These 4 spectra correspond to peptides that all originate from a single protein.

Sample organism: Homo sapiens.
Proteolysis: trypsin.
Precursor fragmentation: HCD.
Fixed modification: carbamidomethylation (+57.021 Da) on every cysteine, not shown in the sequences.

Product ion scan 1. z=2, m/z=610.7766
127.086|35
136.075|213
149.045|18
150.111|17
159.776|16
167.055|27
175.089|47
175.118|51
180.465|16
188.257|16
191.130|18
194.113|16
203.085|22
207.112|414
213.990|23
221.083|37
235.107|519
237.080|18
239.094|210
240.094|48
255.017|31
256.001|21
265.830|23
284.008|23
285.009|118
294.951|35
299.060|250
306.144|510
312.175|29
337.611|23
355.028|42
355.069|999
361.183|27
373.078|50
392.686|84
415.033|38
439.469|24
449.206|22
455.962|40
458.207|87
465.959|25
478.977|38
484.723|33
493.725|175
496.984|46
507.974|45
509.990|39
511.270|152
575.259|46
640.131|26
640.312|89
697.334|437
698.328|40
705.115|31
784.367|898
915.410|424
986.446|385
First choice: AYAMSGEAQHR (prob. 99%)
Identified fragments: y7 (784.367), b2 (235.107), b3 (306.144), y6 (697.334), y8 (915.410), a2 (207.112), y9 (986.446), immonium Y (136.075), y9^2 (493.725), y4 (511.270), y5 (640.312), y8^2 (458.207), y7^2 (392.686), y1 (175.118), internal AM-CO (175.089), y10^2 (575.259), y9-H2O^2 (484.723), y2 (312.175), internal AM (203.085), y8-H2O^2 (449.206)

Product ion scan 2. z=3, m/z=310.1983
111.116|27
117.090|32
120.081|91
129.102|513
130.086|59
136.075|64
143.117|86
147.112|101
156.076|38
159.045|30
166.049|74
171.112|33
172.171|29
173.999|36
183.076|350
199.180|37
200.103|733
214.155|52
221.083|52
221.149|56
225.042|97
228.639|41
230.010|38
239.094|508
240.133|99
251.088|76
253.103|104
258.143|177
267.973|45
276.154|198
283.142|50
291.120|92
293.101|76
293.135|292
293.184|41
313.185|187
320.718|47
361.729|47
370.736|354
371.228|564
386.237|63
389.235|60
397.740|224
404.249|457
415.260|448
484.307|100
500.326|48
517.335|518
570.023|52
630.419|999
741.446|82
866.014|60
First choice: VAQLIKEK (prob. 99%)
Identified fragments: y5 (630.419), internal AQ (200.103), y6-NH3^2 (371.228), y4 (517.335), y1-H2O (129.102), y3 (404.249), y7^2 (415.260), y6-H2O^2 (370.736), y2 (276.154), internal AQL (313.185), y2-H2O (258.143), y1 (147.112), a2 (143.117), y6-NH3 (741.446), y3-H2O (386.237), y1-NH3 (130.086), b2 (171.112)

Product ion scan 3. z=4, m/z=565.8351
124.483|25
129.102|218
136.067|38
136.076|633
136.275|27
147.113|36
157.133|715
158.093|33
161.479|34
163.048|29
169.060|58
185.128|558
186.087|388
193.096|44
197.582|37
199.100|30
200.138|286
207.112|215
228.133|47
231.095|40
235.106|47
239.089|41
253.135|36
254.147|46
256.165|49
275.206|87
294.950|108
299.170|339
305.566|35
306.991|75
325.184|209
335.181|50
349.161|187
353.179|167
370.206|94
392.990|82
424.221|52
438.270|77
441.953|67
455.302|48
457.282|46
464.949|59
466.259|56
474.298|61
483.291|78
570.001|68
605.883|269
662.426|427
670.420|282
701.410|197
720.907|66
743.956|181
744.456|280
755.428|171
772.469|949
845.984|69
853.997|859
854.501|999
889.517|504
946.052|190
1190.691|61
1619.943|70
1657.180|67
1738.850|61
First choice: ALANLAYGYLTLRGLPVQAKK (prob. 99%)
Identified fragments: y15^2 M+1 (854.501), y14^2 (772.469), y15^2 (853.997), a2 (157.133), immonium Y (136.076), b2 (185.128), y16^2 (889.517), y12^2 (662.426), internal AN (186.087), internal LAN (299.170), internal AK (200.138), y6 (670.420), y13^2 M+1 (744.456), y11^2 (605.883), y1-H2O (129.102), internal AY-CO (207.112), internal PVQ (325.184), y17^2 (946.052), y13^2 (743.956), b4-NH3 (353.179), b4 (370.206), y2 (275.206), b5 (483.291), internal LPVQ (438.270), y12^3 (441.953), y4 (474.298), b5-NH3 (466.259), b3 (256.165), internal NL (228.133), internal AY (235.106), y4-NH3 (457.282), y1 (147.113), internal AN-CO (158.093)

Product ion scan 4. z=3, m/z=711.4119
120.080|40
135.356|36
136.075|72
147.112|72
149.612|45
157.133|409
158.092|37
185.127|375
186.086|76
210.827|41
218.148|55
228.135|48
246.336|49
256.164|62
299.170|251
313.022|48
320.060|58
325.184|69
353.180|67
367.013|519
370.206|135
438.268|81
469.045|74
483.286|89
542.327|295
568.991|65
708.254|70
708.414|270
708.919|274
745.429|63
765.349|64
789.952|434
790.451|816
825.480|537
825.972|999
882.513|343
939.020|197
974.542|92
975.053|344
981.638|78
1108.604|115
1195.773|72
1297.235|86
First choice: ALANLAYGYLTLRGLPVQAK (prob. 99%)
Identified fragments: y14^2 M+1 (790.451), y15^2 (825.480), y14^2 (789.952), a2 (157.133), b2 (185.127), y5 (542.327), y13^2 M+1 (708.919), y13^2 (708.414), internal LAN (299.170), y17^2 (939.020), b4 (370.206), y18^2 (974.542), b5 (483.286), internal LPVQ (438.268), y9 (981.638), internal AN (186.086), y1 (147.112), immonium Y (136.075), y11 (1195.773), internal PVQ (325.184), b4-NH3 (353.180), b3 (256.164), y2 (218.148), internal NL (228.135), internal AN-CO (158.092)

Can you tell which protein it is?
Tetratricopeptide repeat protein 23-like (TTC23L, Q6PF05).

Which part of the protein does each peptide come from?
VAQLIKEK (77-84), ALANLAYGYLTLRGLPVQAK (114-133), ALANLAYGYLTLRGLPVQAKK (114-134), AYAMSGEAQHR (306-316).

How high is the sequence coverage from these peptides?
The covered part amounts to 40 of 361 residues (11%).